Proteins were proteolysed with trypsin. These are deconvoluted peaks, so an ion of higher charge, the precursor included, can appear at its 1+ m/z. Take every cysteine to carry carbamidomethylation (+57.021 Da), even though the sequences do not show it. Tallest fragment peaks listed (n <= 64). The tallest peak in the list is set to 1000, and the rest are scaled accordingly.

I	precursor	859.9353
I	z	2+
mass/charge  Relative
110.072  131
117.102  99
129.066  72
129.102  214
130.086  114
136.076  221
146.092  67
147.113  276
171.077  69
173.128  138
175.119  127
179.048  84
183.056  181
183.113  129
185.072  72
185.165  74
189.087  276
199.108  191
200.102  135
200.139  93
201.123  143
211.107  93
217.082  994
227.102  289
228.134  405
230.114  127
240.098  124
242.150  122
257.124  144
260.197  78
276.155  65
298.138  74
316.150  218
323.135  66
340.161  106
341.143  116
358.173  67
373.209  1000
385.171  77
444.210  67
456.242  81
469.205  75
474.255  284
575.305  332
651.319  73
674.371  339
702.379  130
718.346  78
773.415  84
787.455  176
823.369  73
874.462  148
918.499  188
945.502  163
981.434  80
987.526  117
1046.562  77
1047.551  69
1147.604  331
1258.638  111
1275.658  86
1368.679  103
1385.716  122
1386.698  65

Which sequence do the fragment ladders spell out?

Taking the precursor at m/z 859.9353 with its charge of 2+, we get a neutral mass of 1717.856 Da.

Starting from water plus a proton (19.018), the y series reads from the C-terminus:
y1 147.113: +128.095 = K
y2 276.155: +129.042 = E
y3 373.209: +97.054 = P
y4 474.255: +101.046 = T
y5 575.305: +101.050 = T
y6 674.371: +99.066 = V
y7 787.455: +113.084 = L/I
y8 918.499: +131.044 = M
y9 1046.562: +128.063 = Q
y10 1147.604: +101.042 = T
y11 1275.658: +128.054 = Q
Mass difference, last y ion to MH+: 443.21 = a gap that this step does not resolve

b ladder from the N-terminus, baseline proton = 1.007:
b2 217.082: +216.075 = perhaps D + T, or E + S (order unknown)
b3 316.150: +99.068 = V
b4 444.210: +128.060 = Q

Combined: [gap 216.075]VQQTQMLVTTPEK. These steps give only the mass of each gap. Mass does not tell L from I, so L stands for either.

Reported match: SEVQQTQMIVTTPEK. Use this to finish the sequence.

216.075: SE, 216.075 by calculation
The whole peptide comes to 1717.856 Da, against 1717.856 measured.

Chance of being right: 0.99
What each peak is:
m/z 147.113: y1
m/z 276.155: y2
m/z 373.209: y3
m/z 474.255: y4
m/z 575.305: y5
m/z 674.371: y6
m/z 787.455: y7
m/z 918.499: y8
m/z 1046.562: y9
m/z 1147.604: y10
m/z 1275.658: y11
m/z 217.082: b2
m/z 316.150: b3
m/z 444.210: b4
m/z 129.102: y1-H2O
m/z 130.086: y1-NH3
m/z 456.242: y4-H2O
m/z 1258.638: y11-NH3
m/z 1385.716: y12-H2O
m/z 1386.698: y12-NH3
m/z 298.138: b3-H2O
m/z 189.087: a2
m/z 173.128: internal VT-CO
m/z 183.113: internal VT-H2O
m/z 199.108: internal TP
m/z 200.139: internal VQ-CO
m/z 201.123: internal VT
m/z 227.102: internal PE
m/z 228.134: internal VQ
m/z 230.114: internal QT
m/z 257.124: internal QQ
m/z 340.161: internal QQT-H2O
m/z 358.173: internal QQT